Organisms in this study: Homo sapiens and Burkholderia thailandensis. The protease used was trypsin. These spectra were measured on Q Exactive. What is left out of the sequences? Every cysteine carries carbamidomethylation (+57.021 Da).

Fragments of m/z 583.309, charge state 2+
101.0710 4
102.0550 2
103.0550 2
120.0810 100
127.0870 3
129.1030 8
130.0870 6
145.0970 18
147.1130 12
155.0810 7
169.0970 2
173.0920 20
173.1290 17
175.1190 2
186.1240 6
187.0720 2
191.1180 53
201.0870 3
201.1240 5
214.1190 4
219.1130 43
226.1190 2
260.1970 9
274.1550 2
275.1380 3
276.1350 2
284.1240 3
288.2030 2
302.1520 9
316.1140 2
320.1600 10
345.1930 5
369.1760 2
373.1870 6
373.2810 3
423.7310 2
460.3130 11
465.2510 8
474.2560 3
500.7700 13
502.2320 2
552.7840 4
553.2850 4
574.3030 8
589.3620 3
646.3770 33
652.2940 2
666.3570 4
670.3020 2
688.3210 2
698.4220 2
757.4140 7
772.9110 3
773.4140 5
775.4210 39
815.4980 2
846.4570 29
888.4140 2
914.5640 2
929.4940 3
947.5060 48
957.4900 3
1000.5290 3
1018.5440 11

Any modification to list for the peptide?
Modifications to report: none.

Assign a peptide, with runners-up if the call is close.
FATAEGESLLK - 99%

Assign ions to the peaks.
* 102.0550 = immonium E
* 120.0810 = immonium F
* 129.1030 = y1-H2O
* 130.0870 = y1-NH3
* 145.0970 = internal AT-CO
* 147.1130 = y1
* 155.0810 = internal AT-H2O
* 173.0920 = internal AT
* 173.1290 = internal SL-CO
* 187.0720 = internal EG
* 191.1180 = a2
* 201.0870 = internal AE
* 201.1240 = internal SL
* 219.1130 = b2
* 260.1970 = y2
* 302.1520 = b3-H2O
* 316.1140 = internal EGE
* 320.1600 = b3
* 373.1870 = b4-H2O
* 373.2810 = y3
* 423.7310 = y8²⁺
* 460.3130 = y4
* 465.2510 = y9-H2O²⁺
* 474.2560 = y9²⁺
* 500.7700 = y10-H2O²⁺
* 502.2320 = b5-H2O
* 574.3030 = prec-H2O²⁺
* 589.3620 = y5
* 646.3770 = y6
* 757.4140 = y7-H2O
* 775.4210 = y7
* 846.4570 = y8
* 888.4140 = b9-H2O
* 929.4940 = y9-H2O
* 947.5060 = y9
* 1000.5290 = y10-H2O
* 1018.5440 = y10